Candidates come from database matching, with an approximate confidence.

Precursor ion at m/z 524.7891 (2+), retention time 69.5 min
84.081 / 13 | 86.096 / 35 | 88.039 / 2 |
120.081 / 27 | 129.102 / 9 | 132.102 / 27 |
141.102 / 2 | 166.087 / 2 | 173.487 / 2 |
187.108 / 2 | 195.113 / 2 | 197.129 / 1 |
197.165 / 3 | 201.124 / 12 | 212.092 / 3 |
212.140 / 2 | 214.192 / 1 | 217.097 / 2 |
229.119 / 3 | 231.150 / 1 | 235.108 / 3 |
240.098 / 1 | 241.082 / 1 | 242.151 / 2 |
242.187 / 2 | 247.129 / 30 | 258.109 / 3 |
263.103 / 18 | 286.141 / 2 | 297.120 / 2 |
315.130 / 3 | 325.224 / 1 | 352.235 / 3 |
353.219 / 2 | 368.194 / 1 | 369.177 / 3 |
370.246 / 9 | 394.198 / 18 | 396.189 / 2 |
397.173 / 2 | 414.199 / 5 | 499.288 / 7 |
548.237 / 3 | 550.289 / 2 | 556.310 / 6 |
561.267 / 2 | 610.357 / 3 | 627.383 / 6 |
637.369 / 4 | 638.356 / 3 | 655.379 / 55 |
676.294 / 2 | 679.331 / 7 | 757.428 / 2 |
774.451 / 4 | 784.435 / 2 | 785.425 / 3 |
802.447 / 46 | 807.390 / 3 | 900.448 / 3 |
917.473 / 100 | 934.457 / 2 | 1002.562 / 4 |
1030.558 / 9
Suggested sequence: KIQEGVFDI
Estimated probability: 99%
Other candidates: none
Precursor error: +3.4 ppm
Explained intensity: 85%
From protein: Ras-related protein Rab-2A (RAB2A, P61019)
Position in protein: 170-178
Species: Homo sapiens
Precursor neutral mass: 1047.564 Da
Annotation:
84.081 / 13 "imm K-17" | 86.096 / 35 "imm L/I" | 88.039 / 2 "imm D" |
120.081 / 27 "imm F" | 129.102 / 9 "n/a" | 132.102 / 27 "y1" |
141.102 / 2 "n/a" | 166.087 / 2 "n/a" | 173.487 / 2 "n/a" |
187.108 / 2 "n/a" | 195.113 / 2 "n/a" | 197.129 / 1 "n/a" |
197.165 / 3 "n/a" | 201.124 / 12 "n/a" | 212.092 / 3 "n/a" |
212.140 / 2 "n/a" | 214.192 / 1 "a2" | 217.097 / 2 "n/a" |
229.119 / 3 "y2-18" | 231.150 / 1 "n/a" | 235.108 / 3 "internal FD-28" |
240.098 / 1 "internal QE-18" | 241.082 / 1 "n/a" | 242.151 / 2 "internal IQ" |
242.187 / 2 "b2" | 247.129 / 30 "y2" | 258.109 / 3 "internal QE" |
263.103 / 18 "internal FD" | 286.141 / 2 "internal EGV" | 297.120 / 2 "internal QEG-18" |
315.130 / 3 "internal QEG" | 325.224 / 1 "n/a" | 352.235 / 3 "b3-18" |
353.219 / 2 "b3-17" | 368.194 / 1 "n/a" | 369.177 / 3 "n/a" |
370.246 / 9 "b3" | 394.198 / 18 "y3" | 396.189 / 2 "n/a" |
397.173 / 2 "n/a" | 414.199 / 5 "internal QEGV" | 499.288 / 7 "b4" |
548.237 / 3 "n/a" | 550.289 / 2 "y5" | 556.310 / 6 "b5" |
561.267 / 2 "n/a" | 610.357 / 3 "n/a" | 627.383 / 6 "a6" |
637.369 / 4 "b6-18" | 638.356 / 3 "b6-17" | 655.379 / 55 "b6" |
676.294 / 2 "n/a" | 679.331 / 7 "y6" | 757.428 / 2 "n/a" |
774.451 / 4 "a7" | 784.435 / 2 "b7-18" | 785.425 / 3 "b7-17" |
802.447 / 46 "b7" | 807.390 / 3 "y7" | 900.448 / 3 "b8-17" |
917.473 / 100 "b8" | 934.457 / 2 "n/a" | 1002.562 / 4 "n/a" |
1030.558 / 9 "n/a"

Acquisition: Sample organism: Homo sapiens. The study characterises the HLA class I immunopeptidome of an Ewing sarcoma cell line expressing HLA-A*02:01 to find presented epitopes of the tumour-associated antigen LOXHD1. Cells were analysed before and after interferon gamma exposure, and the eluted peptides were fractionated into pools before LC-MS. Undigested sample; no protease applied. Which instrument? Orbitrap Fusion.